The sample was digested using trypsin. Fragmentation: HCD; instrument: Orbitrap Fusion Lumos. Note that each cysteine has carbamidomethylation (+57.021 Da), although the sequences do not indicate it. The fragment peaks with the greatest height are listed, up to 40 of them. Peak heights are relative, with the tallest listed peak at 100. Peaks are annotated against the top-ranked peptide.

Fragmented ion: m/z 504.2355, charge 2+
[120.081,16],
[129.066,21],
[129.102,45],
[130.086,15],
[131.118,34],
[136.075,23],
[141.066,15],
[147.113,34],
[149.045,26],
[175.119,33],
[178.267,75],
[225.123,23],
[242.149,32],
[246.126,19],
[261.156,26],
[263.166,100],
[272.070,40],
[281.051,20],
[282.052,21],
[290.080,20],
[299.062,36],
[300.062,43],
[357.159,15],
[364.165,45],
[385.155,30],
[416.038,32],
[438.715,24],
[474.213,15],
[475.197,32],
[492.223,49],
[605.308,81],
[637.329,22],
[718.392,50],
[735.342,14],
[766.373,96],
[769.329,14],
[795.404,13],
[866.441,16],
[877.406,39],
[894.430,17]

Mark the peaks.
y1+ (147.113), y3+ (364.165), y4+ (492.223), y5+ (605.308), y6+ (718.392), b2+ (290.080), y1-H2O+ (129.102), y1-NH3+ (130.086), y4-H2O+ (474.213), y4-NH3+ (475.197), b2-H2O+ (272.070), b3-H2O+ (385.155)

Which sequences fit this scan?
  ECIIQGCK (0.99)

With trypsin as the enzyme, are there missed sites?
No site was missed.

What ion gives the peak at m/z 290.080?
The peak at m/z 290.080 is b2+: the first 2 residues (EC), charge 1+.

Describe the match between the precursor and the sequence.
Taking 504.2361 as the calculated m/z, the error equals -1.1 ppm.

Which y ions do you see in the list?
y1, y3, y4, y5 and y6.